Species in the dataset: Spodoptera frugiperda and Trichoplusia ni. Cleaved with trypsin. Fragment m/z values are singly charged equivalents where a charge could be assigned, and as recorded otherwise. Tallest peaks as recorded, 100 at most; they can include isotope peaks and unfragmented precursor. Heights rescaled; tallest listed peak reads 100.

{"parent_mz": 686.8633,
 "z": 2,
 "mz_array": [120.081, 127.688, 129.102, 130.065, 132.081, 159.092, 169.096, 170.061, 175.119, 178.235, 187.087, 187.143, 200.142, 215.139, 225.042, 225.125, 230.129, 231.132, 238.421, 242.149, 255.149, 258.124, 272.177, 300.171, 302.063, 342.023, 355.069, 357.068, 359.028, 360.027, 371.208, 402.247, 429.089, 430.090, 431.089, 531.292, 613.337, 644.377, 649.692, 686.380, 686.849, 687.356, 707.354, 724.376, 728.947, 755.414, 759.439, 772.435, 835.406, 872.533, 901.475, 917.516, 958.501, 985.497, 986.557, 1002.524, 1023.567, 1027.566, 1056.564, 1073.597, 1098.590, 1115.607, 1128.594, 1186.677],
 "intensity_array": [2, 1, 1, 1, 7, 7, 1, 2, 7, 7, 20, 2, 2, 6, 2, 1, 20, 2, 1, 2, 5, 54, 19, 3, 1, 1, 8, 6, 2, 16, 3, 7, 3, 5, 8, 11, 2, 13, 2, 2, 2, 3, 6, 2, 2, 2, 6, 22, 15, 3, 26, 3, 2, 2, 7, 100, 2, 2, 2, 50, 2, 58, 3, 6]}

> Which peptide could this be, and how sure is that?
AWITEQIENLR
Match confidence: 99%
Lower-ranked matches: none found

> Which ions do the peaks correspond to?
* 159.092 = immonium W
* 175.119 = y1
* 187.143 = int IT-CO
* 215.139 = int IT
* 230.129 = a2
* 231.132 = a2 M+1
* 242.149 = int QI
* 258.124 = b2
* 272.177 = int WI-CO
* 300.171 = int WI
* 371.208 = b3
* 402.247 = y3
* 531.292 = y4
* 644.377 = y5
* 772.435 = y6
* 901.475 = y7
* 985.497 = y8-NH3
* 1002.524 = y8
* 1098.590 = y9-NH3
* 1115.607 = y9

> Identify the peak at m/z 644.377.
Peak m/z 644.377 -> y5: the last 5 residues (IENLR), charge 1+.

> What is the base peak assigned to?
The ion observed at m/z 1002.524 is y8. It represents the last 8 residues (TEQIENLR), charge 1+.

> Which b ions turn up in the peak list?
b2 and b3.

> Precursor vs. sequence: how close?
The calculated m/z comes out at 686.8646, for an error of -1.9 ppm.